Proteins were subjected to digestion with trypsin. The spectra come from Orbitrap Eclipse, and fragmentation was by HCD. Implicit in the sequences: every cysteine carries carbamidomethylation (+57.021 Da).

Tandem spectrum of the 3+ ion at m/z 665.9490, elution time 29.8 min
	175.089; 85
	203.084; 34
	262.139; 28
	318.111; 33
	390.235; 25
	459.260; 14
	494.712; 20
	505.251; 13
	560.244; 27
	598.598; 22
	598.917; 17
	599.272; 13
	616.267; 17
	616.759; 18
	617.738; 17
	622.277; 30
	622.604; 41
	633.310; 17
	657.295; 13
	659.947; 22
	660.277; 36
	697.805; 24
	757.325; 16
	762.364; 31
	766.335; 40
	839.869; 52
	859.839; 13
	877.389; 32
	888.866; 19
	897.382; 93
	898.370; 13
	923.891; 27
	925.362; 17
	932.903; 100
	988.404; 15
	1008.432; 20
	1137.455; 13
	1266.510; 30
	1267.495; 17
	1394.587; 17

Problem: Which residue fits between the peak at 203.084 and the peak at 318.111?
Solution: The two peaks differ by 115.027; this matches aspartate (D), residue mass 115.027.

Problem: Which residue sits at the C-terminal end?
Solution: K = lysine.

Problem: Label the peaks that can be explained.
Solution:
m/z 175.089: a(2)
m/z 203.084: b(2)
m/z 262.139: y(2)
m/z 318.111: b(3)
m/z 390.235: y(3)
m/z 494.712: b(8)^2
m/z 560.244: y(13)^3
m/z 617.738: b(10)^2
m/z 633.310: y(5)
m/z 659.947: precursor-H2O^3
m/z 660.277: precursor-NH3^3
m/z 697.805: y(11)^2
m/z 757.325: y(12)-H2O^2
m/z 762.364: y(6)
m/z 766.335: y(12)^2
m/z 839.869: y(13)^2
m/z 877.389: y(7)
m/z 888.866: y(14)-NH3^2
m/z 897.382: y(14)^2
m/z 923.891: y(15)-H2O^2
m/z 925.362: b(15)^2
m/z 932.903: y(15)^2
m/z 988.404: b(8)
m/z 1008.432: y(8)
m/z 1137.455: y(9)
m/z 1266.510: y(10)
m/z 1394.587: y(11)

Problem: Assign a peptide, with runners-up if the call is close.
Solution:
* MADFHKEEMDEQDKDK, probability 99%